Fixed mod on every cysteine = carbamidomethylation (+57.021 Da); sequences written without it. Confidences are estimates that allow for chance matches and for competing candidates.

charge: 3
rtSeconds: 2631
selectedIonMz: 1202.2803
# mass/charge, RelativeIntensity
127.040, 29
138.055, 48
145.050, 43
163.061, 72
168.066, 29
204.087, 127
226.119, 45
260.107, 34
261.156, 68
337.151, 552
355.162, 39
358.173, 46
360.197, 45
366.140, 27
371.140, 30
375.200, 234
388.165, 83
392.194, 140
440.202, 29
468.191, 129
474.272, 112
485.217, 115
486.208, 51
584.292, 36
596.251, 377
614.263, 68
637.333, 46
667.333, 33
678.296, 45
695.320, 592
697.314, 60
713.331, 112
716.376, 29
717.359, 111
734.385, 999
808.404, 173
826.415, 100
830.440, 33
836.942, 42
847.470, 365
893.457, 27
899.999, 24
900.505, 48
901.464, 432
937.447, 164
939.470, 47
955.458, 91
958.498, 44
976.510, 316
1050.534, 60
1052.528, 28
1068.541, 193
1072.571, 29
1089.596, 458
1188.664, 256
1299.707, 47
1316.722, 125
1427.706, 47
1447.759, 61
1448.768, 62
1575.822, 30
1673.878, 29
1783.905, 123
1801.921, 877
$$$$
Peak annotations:
261.156	y2 +NK
375.200	y3 +N
474.272	y4 +V
637.333	y5 +Y
734.385	y6 +P
847.470	y7 +L
976.510	y8 +E
1089.596	y9 +L
1188.664	y10 +V
1316.722	y11 +Q
1447.759	y12 +M
1575.822	y13 +Q
836.942	y14^2+ +P
1801.921	y15 +E
901.464	y15^2+
358.173	y3-17
717.359	y6-17
830.440	y7-17
958.498	y8-18
1072.571	y9-17
1299.707	y11-17
1783.905	y15-18
893.457	b15-18^2+
1427.706	b24-17^2+
226.119	int. PQ
260.107	int. QM
337.151	int. EPQ-18
355.162	int. EPQ
388.165	int. QMQ
485.217	int. PQMQ
1448.768	y12 isotope
Top candidate: EMM(ox)YQIGTFKLAFVKEPQMQVLELPYVNNK
Match confidence: 75%
Other contenders: EM(ox)MYQIGTFKLAFVKEPQMQVLELPYVNNK [10%]
The doubt is over which residue is modified.
Source protein: Serpin B11 (SERPINB11, Q96P15)
Location: 213-242
Organism: Homo sapiens
Measured neutral mass: 3603.819 Da

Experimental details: Taxonomy: Homo sapiens. Peptides were fragmented with HCD.